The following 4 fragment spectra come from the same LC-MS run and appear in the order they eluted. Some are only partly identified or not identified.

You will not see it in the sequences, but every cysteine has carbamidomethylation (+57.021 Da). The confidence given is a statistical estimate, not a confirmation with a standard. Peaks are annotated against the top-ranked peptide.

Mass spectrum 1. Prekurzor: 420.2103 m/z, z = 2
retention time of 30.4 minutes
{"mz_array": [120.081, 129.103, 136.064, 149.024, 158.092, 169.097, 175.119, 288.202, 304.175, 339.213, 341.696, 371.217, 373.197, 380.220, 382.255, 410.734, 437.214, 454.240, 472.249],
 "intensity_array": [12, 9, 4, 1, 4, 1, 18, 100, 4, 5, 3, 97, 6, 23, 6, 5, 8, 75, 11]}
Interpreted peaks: none made
Suggested sequence: unknown

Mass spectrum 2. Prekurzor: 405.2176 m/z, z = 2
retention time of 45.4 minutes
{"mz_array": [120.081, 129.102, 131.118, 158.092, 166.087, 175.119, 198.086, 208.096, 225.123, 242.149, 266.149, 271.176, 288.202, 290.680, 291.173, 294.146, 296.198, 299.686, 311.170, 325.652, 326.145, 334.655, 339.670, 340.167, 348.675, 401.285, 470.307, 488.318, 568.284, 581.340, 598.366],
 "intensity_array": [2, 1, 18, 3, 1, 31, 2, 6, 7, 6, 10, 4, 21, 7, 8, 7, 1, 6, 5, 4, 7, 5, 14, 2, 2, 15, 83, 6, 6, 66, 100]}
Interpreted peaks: y1 (175.119); y2 (288.202); y4 (568.284); b3 (242.149); y1-NH3 (158.092); y2-NH3 (271.176); y4-H3PO4 (470.307)
Suggested sequence: GLAT(ph)VIR
How sure: 30%
Next best: LGAT(ph)VIR (10%)
Two adjacent residues could be the other way round.

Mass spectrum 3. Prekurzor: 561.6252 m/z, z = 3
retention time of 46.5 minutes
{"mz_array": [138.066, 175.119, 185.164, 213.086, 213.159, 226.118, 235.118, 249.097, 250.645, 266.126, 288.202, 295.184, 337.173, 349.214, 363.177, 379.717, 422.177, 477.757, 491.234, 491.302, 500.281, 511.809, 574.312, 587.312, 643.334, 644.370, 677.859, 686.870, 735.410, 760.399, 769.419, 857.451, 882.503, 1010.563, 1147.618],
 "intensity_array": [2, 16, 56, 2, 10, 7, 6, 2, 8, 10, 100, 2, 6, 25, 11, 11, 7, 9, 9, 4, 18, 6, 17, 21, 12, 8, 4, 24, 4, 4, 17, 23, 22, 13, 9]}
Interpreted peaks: y1 (175.119); y2 (288.202); y4 (500.281); y4++ (250.645); y5 (587.312); b2 (213.159); y7-H3PO4 (769.419); y8-H3PO4 (882.503); y9-H3PO4 (1010.563); y10-H3PO4 (1147.618); y10-H3PO4++ (574.312); y12-H3PO4++ (686.870); a2 (185.164); internal-PD (213.086); internal-PQ (226.118); internal-QH (266.126); internal-PQH (363.177); internal-PQHQ (491.234)
Suggested sequence: VIPQHQLS(ph)ISPDIR
How sure: 95%
Next best: n/a

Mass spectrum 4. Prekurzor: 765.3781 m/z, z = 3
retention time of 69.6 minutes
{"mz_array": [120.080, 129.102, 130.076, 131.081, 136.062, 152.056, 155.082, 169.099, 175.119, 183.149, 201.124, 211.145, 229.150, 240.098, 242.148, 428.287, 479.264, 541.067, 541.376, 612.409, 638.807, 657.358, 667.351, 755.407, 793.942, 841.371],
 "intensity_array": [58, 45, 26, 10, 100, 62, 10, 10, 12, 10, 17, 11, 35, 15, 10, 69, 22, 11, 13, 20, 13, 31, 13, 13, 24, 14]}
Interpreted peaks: none made
Suggested sequence: none found

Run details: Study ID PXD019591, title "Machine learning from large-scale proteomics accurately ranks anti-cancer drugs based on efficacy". In terms of species, the sample is from Homo sapiens. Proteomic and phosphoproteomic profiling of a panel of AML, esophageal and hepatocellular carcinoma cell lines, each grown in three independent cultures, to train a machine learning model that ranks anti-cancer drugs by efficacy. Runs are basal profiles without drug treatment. The sample: material: cancer cell line. The digesting enzyme was trypsin. Instrument for these spectra: Q Exactive Plus.